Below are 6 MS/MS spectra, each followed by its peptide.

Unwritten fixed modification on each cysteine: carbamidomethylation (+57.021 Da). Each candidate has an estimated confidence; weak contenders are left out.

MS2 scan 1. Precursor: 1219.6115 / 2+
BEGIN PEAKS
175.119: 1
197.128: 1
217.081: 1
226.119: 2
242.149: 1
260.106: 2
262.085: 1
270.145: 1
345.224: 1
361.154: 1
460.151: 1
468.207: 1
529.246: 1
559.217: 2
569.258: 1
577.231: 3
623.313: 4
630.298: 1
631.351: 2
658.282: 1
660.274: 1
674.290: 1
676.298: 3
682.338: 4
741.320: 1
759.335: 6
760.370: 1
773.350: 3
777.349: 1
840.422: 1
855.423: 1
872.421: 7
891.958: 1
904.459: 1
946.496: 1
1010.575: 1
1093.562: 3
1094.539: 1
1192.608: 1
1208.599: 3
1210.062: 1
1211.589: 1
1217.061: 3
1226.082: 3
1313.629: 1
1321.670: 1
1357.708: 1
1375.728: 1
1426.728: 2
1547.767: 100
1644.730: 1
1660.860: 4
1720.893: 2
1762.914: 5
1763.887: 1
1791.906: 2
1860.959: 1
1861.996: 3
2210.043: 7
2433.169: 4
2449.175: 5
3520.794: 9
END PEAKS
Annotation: 175.119 [y1]; 631.351 [y7]; 946.496 [y10]; 1093.562 [y11]; 1208.599 [y12]; 1321.670 [y13]; 1547.767 [y15]; 1660.860 [y16]; 1860.959 [y18]; 217.081 [b2]; 577.231 [b5]; 676.298 [b6]; 777.349 [b7]; 460.151 [b4-H2O]; 559.217 [b5-H2O]; 658.282 [b6-H2O]; 759.335 [b7-H2O]; 872.421 [b8-H2O]; 1211.589 [b11-H2O]; 260.106 [internal CV]; 262.085 [internal TC]; 361.154 [internal TCV]
Proposed sequence: SETCVVTIPEIDFSVEAGTLGGR picked at isotope +1, highly likely, 90%
Molecular formula: C104H169N27O38S

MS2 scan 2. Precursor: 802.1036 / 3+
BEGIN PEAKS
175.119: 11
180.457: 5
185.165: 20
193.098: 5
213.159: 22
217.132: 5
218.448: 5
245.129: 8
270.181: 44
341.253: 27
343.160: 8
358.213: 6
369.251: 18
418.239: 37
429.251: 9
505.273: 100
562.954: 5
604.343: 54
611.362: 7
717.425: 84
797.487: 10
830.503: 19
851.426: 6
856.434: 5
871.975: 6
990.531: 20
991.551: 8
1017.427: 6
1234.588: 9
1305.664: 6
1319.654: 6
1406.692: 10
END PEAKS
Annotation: 175.119 [y1]; 418.239 [y4]; 505.273 [y5]; 604.343 [y6]; 717.425 [y7]; 830.503 [y8]; 990.531 [y9]; 1234.588 [y11]; 1305.664 [y12]; 1406.692 [y13]; 213.159 [b2]; 270.181 [b3]; 369.251 [b4]; 797.487 [b8]; 185.165 [a2]; 341.253 [a4]; 217.132 [internal PF-CO]; 245.129 [internal PF]; 358.213 [internal PFL]; 429.251 [internal PFLA]
Proposed sequence: VLGVPFLATVTADECILVSSVGR picked at isotope +1, almost certain, 99%
Molecular formula: C107H179N27O33S

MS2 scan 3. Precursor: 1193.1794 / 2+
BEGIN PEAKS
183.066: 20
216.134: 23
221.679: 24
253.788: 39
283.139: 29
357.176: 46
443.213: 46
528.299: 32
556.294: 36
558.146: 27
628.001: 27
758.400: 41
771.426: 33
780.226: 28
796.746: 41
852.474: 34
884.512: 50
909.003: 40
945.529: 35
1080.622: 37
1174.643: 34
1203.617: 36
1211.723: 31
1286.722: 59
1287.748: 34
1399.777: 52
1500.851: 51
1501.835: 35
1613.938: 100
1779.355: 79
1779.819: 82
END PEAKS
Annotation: 945.529 [y8]; 1286.722 [y11]; 1500.851 [y13]; 1613.938 [y14]; 443.213 [b4]; 556.294 [b5]; 771.426 [b7]; 884.512 [b8]; 1211.723 [b11]; 1080.622 [b10-H2O]; 528.299 [a5]; 216.134 [internal SK]; 357.176 [internal ELN]
Proposed sequence: IVDDISKLTLLEVSELNELLK picked at isotope +1, highly likely, 90%
Molecular formula: C107H186N24O36

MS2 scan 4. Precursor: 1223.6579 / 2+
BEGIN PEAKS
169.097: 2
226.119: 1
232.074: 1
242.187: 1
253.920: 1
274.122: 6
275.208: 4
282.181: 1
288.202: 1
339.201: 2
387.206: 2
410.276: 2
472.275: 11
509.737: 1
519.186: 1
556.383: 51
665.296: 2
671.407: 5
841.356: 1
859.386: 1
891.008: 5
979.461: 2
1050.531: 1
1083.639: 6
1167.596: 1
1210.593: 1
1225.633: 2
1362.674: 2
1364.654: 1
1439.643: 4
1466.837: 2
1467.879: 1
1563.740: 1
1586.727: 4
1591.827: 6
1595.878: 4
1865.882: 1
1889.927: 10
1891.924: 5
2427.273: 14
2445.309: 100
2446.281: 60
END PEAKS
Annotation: 275.208 [y2]; 556.383 [y5]; 671.407 [y6]; 1083.639 [y10]; 891.008 [y17^2]; 274.122 [b2]; 387.206 [b3]; 665.296 [b5]; 979.461 [b8]; 1362.674 [b12]; 1889.927 [b17]; 2445.309 [parent]; 282.181 [internal PAL]; 410.276 [internal PALK]
Proposed sequence: LCLYDGKEGNLVAEIVDPALKK picked at isotope +1, highly likely, 90%
Molecular formula: C109H181N27O34S

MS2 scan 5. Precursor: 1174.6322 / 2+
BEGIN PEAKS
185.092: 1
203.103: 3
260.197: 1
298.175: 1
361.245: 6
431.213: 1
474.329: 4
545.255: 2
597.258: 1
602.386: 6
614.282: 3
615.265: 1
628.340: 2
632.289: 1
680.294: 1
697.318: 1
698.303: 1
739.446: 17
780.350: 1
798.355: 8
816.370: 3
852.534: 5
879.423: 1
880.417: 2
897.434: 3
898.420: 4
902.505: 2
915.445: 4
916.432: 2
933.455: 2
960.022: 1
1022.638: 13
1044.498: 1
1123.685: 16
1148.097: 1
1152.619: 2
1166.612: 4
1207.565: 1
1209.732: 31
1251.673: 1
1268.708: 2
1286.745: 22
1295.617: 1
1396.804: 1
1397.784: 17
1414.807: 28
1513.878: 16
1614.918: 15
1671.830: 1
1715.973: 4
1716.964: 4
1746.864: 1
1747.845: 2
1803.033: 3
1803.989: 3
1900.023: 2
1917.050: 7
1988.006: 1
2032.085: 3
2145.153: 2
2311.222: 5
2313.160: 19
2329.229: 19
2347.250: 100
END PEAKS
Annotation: 260.197 [y2]; 361.245 [y3]; 474.329 [y4]; 602.386 [y5]; 739.446 [y6]; 852.534 [y7]; 1022.638 [y9]; 1123.685 [y10]; 1286.745 [y11]; 1414.807 [y12]; 1513.878 [y13]; 1614.918 [y14]; 1715.973 [y15]; 1917.050 [y17]; 2032.085 [y18]; 2145.153 [y19]; 203.103 [b2]; 431.213 [b4]; 545.255 [b5]; 632.289 [b6]; 933.455 [b9]; 1396.804 [y12-H2O]; 1397.784 [y12-NH3]; 1900.023 [y17-NH3]; 185.092 [b2-H2O]; 298.175 [b3-H2O]; 614.282 [b6-H2O]; 615.265 [b6-NH3]; 816.370 [b8-H2O]; 915.445 [b9-H2O]; 916.432 [b9-NH3]; 1044.498 [b10-NH3]; 2347.250 [parent]; 1716.964 [y15 M+1]
Proposed sequence: TTLDNSTTVQYTGLIHQLTIK picked at isotope +1, almost certain, 99%
Molecular formula: C103H171N27O35

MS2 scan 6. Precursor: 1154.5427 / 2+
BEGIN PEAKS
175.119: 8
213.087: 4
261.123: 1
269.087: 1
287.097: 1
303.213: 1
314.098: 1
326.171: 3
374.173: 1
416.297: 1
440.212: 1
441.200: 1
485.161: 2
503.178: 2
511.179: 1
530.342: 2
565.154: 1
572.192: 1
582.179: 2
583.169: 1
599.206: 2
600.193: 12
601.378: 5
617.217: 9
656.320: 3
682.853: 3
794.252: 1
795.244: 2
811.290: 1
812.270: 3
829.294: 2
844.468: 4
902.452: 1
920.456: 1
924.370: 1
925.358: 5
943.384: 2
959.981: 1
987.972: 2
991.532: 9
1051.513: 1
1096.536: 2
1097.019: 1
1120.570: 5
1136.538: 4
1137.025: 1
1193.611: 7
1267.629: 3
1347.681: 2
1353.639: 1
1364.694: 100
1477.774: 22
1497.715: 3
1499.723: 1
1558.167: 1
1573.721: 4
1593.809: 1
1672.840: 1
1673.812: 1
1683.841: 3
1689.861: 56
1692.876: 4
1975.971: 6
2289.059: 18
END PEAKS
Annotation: 175.119 [y1]; 303.213 [y2]; 416.297 [y3]; 530.342 [y4]; 601.378 [y5]; 844.468 [y7]; 991.532 [y8]; 1120.570 [y9]; 1267.629 [y10]; 1364.694 [y11]; 682.853 [y11^2]; 1477.774 [y12]; 1689.861 [y14]; 902.452 [y15^2]; 503.178 [b5]; 617.217 [b6]; 829.294 [b8]; 1347.681 [y11-NH3]; 1672.840 [y14-NH3]; 314.098 [b3-H2O]; 485.161 [b5-H2O]; 599.206 [b6-H2O]; 600.193 [b6-NH3]; 811.290 [b8-H2O]; 812.270 [b8-NH3]; 924.370 [b9-H2O]; 925.358 [b9-NH3]; 213.087 [internal PD]; 287.097 [internal DGN]; 326.171 [internal PDL]; 374.173 [internal PFE]; 440.212 [internal NPDL]
Proposed sequence: DTDGNNPDLPFEFNEANLKR picked at isotope +2, almost certain, 99%
Molecular formula: C99H148N28O36

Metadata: Sampled organism(s): Nematostella vectensis. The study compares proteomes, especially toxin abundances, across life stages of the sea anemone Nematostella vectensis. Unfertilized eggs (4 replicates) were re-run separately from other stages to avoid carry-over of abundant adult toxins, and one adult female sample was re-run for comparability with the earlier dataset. Protease for the digest: trypsin. Mass spectrometer used: Q Exactive. These are deconvoluted peaks, so an ion of higher charge, the precursor included, can appear at its 1+ m/z.